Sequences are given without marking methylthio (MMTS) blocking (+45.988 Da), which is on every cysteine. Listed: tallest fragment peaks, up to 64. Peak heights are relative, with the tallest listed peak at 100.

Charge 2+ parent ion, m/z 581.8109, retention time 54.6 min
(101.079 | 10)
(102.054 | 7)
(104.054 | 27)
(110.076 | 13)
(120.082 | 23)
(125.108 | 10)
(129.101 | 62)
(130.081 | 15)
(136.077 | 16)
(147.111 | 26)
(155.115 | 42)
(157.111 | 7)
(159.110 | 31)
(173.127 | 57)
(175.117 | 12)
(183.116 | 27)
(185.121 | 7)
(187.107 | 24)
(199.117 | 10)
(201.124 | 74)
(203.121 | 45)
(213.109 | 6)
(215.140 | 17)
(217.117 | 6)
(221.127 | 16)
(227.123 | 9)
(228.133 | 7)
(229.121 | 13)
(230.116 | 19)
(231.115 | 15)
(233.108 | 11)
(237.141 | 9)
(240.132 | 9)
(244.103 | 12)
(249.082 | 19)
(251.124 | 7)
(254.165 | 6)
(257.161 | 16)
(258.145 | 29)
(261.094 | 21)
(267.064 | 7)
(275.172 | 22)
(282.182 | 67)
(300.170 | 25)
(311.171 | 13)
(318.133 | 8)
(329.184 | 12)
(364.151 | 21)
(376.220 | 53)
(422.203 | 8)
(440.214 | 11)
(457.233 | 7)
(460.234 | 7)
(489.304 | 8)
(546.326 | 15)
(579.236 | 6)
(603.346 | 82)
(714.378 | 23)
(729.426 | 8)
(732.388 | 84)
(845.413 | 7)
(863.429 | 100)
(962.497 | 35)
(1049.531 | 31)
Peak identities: y1+ = 147.111; y2+ = 275.172; y3+ = 376.220; y4+ = 489.304; y5+ = 546.326; y6+ = 603.346; y7+ = 732.388; y8+ = 863.429; y9+ = 962.497; y10+ = 1049.531; b2+ = 201.124; y1-H2O+ = 129.101; y2-H2O+ = 257.161; y2-NH3+ = 258.145; y7-H2O+ = 714.378; y8-H2O+ = 845.413; b3-H2O+ = 282.182; a2+ = 173.127; int(SV) = 187.107; int(VM-CO) = 203.121; int(LT) = 215.140; int(GGL) = 228.133; int(TQ) = 230.116; int(VM) = 231.115; int(GGLT) = 329.184; imm. E = 102.054; imm. M = 104.054
Peptide: LSVMEGGLTQK, 0.99
Modified residues: none | Elemental formula: C49H87N13O17S | Mass error: +0.8 ppm | Share of listed intensity explained: 66% | Bonds covered: 10 of 10 | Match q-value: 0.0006 | Residues whose order the peaks leave open: none

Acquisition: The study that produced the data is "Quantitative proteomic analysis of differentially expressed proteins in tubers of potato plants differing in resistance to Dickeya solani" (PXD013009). Sample species: Solanum tuberosum. The sample: material: tuber tissue. The protein sample was treated with trypsin for digestion. Acquired on Q Exactive.